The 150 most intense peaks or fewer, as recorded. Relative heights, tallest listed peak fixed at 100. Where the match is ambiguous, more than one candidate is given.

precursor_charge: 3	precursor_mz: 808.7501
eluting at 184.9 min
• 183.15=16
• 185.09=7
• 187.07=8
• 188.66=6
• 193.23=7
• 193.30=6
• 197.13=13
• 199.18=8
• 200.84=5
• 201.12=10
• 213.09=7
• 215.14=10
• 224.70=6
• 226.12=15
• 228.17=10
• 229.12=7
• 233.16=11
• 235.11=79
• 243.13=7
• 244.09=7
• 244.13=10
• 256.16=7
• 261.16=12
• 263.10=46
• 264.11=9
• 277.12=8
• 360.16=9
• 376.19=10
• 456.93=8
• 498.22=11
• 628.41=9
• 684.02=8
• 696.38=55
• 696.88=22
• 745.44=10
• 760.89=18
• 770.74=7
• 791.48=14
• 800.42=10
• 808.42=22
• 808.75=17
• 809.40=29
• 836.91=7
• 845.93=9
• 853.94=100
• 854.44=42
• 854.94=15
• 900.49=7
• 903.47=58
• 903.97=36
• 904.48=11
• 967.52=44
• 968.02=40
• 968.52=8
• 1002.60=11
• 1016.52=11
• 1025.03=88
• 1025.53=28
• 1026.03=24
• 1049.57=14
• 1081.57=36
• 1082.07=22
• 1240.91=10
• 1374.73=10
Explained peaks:
  628.41 y6+
  791.48 y7+ +Y
  1049.57 y9+ +EE
  696.38 y11++ +WR
  760.89 y12++ +E
  853.94 y13++ +W
  903.47 y14++ +V
  967.52 y15++ +K
  1025.03 y16++ +D
  1081.57 y17++ +L
  263.10 b2+ +DF
  376.19 b3+ +L
  1374.73 y11-NH3+
  1016.52 y16-NH3++
  235.11 a2+
  808.75 precursor+++
  201.12 int(LD-CO)
  228.17 int(KV)
  229.12 int(LD)
  233.16 int(FL-CO)
  244.13 int(DK)
  261.16 int(FL)
  264.11 b2+ iso1
  696.88 y11++ iso1
  854.44 y13++ iso1
  854.94 y13++ iso2
  903.97 y14++ iso1
  904.48 y14++ iso2
  968.02 y15++ iso1
  968.52 y15++ iso2
  1025.53 y16++ iso1
  1026.03 y16++ iso2
  1082.07 y17++ iso1
Peptide call: DFLDKVWEWREEYGGLILR
How sure: near certain
Alternative assignments: none close
Modifications: none
Precursor mass error: +0.4 ppm
Intensity explained: 76%
Cleavages seen: 10 of 18
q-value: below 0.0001
Residues whose order the peaks leave open: D1-F2, W9-R10, G14-R19

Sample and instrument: Biological source: Chlorobaculum tepidum TLS. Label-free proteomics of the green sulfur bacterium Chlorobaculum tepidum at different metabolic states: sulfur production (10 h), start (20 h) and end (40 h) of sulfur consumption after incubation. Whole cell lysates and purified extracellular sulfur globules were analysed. Lysis in S-TRAP buffer, TCEP/IAA, S-TRAP digestion, C18 desalting; nanoLC (C18, 45 min gradient for globules, 180 min for cells) on Orbitrap Fusion Lumos, DDA, HCD. Sample conditions: material: whole cell lysate; time: 40 hours post incubation. enzyme=trypsin. Method used for fragmentation: HCD.